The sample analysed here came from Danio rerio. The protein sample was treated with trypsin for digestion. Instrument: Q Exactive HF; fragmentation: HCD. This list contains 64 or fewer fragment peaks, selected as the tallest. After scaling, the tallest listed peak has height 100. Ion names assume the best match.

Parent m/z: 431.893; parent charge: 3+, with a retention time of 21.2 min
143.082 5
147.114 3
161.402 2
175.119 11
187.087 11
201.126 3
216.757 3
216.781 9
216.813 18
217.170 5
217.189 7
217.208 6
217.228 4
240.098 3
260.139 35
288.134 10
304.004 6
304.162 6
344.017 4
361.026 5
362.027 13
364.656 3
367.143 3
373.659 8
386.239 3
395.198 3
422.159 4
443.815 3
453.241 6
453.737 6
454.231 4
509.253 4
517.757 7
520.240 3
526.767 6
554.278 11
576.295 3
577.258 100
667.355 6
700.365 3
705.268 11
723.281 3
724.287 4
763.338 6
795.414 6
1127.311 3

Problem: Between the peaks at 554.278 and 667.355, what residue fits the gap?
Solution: The residue mass of leucine or isoleucine (L/I) is 113.084, which matches the gap of 113.077.

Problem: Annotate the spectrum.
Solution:
175.119: y1
554.278: y4
667.355: y5
795.414: y6
526.767: y8^2
576.295: y9^2
143.082: b2
453.737: y7-NH3^2
517.757: y8-H2O^2

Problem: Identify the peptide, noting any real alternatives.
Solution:
1) AAVEQQIQNHR (prob. 0.99)

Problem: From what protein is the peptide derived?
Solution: Kinesin-like protein (kif5bb, A0A0R4IRM1), residues 695 to 705.

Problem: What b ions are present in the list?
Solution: b2.

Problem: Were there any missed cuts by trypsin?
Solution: Zero missed sites.